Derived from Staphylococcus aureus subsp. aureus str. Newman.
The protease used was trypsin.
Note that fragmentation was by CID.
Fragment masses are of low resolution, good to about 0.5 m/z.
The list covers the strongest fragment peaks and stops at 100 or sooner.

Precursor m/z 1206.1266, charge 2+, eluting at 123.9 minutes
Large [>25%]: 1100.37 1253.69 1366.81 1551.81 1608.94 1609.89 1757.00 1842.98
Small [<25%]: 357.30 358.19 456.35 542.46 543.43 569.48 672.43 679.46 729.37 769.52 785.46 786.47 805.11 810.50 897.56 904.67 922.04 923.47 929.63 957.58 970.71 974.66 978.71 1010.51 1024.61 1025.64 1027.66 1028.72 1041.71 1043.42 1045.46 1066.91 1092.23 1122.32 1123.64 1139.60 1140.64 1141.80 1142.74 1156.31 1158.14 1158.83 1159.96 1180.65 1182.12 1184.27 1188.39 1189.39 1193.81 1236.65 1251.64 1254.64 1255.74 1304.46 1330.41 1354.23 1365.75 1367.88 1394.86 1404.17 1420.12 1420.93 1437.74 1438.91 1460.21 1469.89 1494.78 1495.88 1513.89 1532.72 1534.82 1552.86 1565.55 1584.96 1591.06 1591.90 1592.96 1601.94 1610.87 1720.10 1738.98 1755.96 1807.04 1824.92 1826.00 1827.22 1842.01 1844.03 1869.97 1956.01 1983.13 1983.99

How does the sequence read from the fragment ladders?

The uncharged mass of the precursor at m/z 1206.1266 (2+) is 2410.239 Da.

y series, read from the C-terminus, beginning at water plus a proton (19.018):
y(n) 542.46: +523.44 = a gap that this step does not resolve
y(n) 679.46: +137.00 = H
y(n) 810.50: +131.04 = M
y(n) 923.47: +112.97 = L/I
y(n) 1024.61: +101.14 = T
y(n) 1139.60: +114.99 = D
y(n) 1253.69: +114.09 = N
y(n) 1366.81: +113.12 = L/I
y(n) 1437.74: +70.93 = A
y(n) 1494.78: +57.04 = G
y(n) 1551.81: +57.03 = G
y(n) 1608.94: +57.13 = G
y(n) 1755.96: +147.02 = F
y(n) 1842.98: +87.02 = S
y(n) 1956.01: +113.03 = L/I
Difference between MH+ and the last y ion: 455.24 = a gap that this step does not resolve

In the b series, reading runs from the N-terminus and begins at a proton (1.007):
b(n) 456.35: +455.34 = a gap that this step does not resolve
b(n) 569.48: +113.13 = L/I
b(n) 974.66: +405.18 = a gap that this step does not resolve
b(n) 1045.46: +70.80 = A
b(n) 1601.94: +556.48 = a gap that this step does not resolve
b(n) 1869.97: +268.03 = a gap that could be H + M
b(n) 1983.13: +113.16 = L/I
Delta mass, final b ion to full peptide (MH+ minus water): 410.11 = a gap that this step does not resolve

Together the steps give <455.34>LSFGGGALNDTLMHL<410.11>, with each open stretch written as its mass. Read L as L or I.

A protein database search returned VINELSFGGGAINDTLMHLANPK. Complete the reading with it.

VINE accounts for the 455.34 gap (calc. 455.238).
ANPK accounts for the 410.11 gap (calc. 410.228).
Calculated mass 2410.231 Da; observed 2410.239 Da.

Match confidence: 99%
What each peak is: y5 = 542.46 | y6 = 679.46 | y7 = 810.50 | y8 = 923.47 | y9 = 1024.61 | y10 = 1139.60 | y11 = 1253.69 | y12 = 1366.81 | y13 = 1437.74 | y14 = 1494.78 | y15 = 1551.81 | y16 = 1608.94 | y16++ = 805.11 | y17 = 1755.96 | y18 = 1842.98 | y18++ = 922.04 | y19 = 1956.01 | y19++ = 978.71 | y21++ = 1100.37 | b4 = 456.35 | b5 = 569.48 | b10 = 974.66 | b11 = 1045.46 | b16 = 1601.94 | b18 = 1869.97 | b19 = 1983.13 | y11-NH3 = 1236.65 | y15-NH3 = 1534.82 | y17-NH3 = 1738.98 | y18-H2O = 1824.92 | b7-H2O = 785.46 | b7-NH3 = 786.47 | b10-NH3 = 957.58 | b16-NH3 = 1584.96 | a18 = 1842.01 | y5 iso1 = 543.43 | y9 iso1 = 1025.64 | y11 iso1 = 1254.64 | y12 iso1 = 1367.88 | y13 iso1 = 1438.91 | y14 iso1 = 1495.88 | y15 iso1 = 1552.86 | y16 iso1 = 1609.89 | y18 iso1 = 1844.03 | b19 iso1 = 1983.99